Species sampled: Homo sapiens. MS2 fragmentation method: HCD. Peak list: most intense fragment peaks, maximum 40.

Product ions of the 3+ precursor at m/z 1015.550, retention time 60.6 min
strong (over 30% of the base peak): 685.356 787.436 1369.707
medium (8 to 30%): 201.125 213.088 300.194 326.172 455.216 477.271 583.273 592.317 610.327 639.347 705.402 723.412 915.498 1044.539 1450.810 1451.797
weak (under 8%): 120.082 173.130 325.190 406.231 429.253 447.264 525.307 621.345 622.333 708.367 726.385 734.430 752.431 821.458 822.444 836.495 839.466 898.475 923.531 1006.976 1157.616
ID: SLVFYILSPLNLN[Deamidated]SIPDIEQPNVASATK
Posterior probability: 0.40
Next best: SLVFYILSPLN[Deamidated]LNSIPDIEQPNVASATK (0.35); SLVFYILSPLNLNSIPDIEQPNVASATK selected as M+1 (0.20)
From protein: Arrestin domain-containing protein 1 (ARRDC1, Q8N5I2); Protein positions: 127-154; Neutral mass: 3043.628 Da
Peak assignments (best match): 406.23 -> y4, 477.27 -> y5, 787.44 -> y8, 915.50 -> y9, 1044.54 -> y10, 1157.62 -> y11, 1369.71 -> y13, 685.36 -> y13²⁺, 201.13 -> b2, 300.19 -> b3, 447.26 -> b4, 610.33 -> b5, 723.41 -> b6, 836.50 -> b7, 923.53 -> b8, 898.48 -> y9-NH3, 429.25 -> b4-H2O, 592.32 -> b5-H2O, 705.40 -> b6-H2O, 173.13 -> a2, 213.09 -> int(PD), 325.19 -> int(PLN), 326.17 -> int(IPD), 455.22 -> int(PDIE), 583.27 -> int(PDIEQ), 120.08 -> immonium F